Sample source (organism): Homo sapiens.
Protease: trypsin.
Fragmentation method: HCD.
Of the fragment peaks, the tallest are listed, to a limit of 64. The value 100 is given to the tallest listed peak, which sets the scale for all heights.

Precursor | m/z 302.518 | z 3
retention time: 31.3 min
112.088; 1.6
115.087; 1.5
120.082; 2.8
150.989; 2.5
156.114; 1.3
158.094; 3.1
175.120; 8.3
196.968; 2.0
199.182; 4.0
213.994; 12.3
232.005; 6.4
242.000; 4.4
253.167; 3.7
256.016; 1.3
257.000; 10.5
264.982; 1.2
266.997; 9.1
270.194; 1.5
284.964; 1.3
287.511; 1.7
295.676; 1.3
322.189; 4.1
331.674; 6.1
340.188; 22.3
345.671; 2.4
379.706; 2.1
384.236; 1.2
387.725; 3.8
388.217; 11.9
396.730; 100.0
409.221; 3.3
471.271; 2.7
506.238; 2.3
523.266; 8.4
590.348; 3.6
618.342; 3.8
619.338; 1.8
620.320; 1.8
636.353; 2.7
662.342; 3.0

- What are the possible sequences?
  LLRNSFR
Posterior probability: 99%
Close rivals: -

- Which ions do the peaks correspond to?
  112.088 (Imm-R-17) | 120.082 (Imm-F) | 158.094 (y(1)-17) | 175.120 (y(1)) | 199.182 (a(2)) | 270.194 (LR internal) | 322.189 (y(2)) | 331.674 (y(5)-17^2+) | 340.188 (y(5)^2+) | 384.236 (LRN internal) | 387.725 (y(6)-18^2+) | 388.217 (y(6)-17^2+) | 396.730 (y(6)^2+) | 409.221 (y(3)) | 471.271 (LRNS internal) | 506.238 (y(4)-17) | 523.266 (y(4)) | 662.342 (y(5)-17)